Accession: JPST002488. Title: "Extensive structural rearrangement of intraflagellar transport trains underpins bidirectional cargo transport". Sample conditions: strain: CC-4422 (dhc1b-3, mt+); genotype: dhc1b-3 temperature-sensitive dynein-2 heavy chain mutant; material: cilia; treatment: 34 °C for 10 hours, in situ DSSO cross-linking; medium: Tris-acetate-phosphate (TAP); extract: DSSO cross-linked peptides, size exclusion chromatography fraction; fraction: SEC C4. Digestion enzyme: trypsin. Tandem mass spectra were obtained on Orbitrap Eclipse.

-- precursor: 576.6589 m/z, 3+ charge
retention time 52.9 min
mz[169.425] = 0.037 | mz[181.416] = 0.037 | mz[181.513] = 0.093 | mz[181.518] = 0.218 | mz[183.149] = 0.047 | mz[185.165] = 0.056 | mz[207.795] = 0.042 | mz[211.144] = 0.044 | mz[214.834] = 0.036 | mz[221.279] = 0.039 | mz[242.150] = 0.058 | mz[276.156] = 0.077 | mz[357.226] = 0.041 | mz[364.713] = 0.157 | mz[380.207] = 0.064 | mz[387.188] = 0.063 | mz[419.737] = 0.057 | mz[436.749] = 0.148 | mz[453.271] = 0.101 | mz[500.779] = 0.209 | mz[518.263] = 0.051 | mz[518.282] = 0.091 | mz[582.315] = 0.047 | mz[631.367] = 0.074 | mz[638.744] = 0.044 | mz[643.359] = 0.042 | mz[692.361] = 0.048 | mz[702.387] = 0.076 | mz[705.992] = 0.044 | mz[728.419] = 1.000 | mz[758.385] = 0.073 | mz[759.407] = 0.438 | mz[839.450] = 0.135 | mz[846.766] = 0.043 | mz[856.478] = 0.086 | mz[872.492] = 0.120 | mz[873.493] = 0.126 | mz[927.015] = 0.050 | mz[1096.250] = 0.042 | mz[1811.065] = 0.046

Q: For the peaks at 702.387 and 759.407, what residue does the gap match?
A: Gap: 57.020 | Match: glycine (G) | Residue mass: 57.021

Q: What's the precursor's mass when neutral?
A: It comes to 1726.955 Da, via (m/z − 1.00728) × 3.

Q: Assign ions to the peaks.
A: 276.156 y2 +EK; 518.282 y4 +LE; 631.367 y5 +I; 728.419 y6 +P; 364.713 y6^2; 856.478 y7 +Q; 518.263 b4; 702.387 b6 +LA; 759.407 b7 +G; 380.207 b7^2; 872.492 b8 +L; 436.749 b8^2; 500.779 b9^2 +Q; 387.188 y3-18; 839.450 y7-17; 419.737 y7-18^2; 183.149 internal PI-28; 211.144 internal PI; 242.150 internal LQ; 453.271 internal PILE; 582.315 internal PILEE; 873.493 b8 13C

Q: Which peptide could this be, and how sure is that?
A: M[Oxidation]KLELAGLQPILEEK
ID confidence: firm, 99%

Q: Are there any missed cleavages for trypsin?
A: The missed-cleavage count is 1, with no cut after K2.

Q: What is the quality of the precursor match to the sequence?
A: m/z (calc) = 576.6586; error = +0.6 ppm.

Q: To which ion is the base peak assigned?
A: m/z 728.419 is y6: the last 6 residues (PILEEK), charge 1+.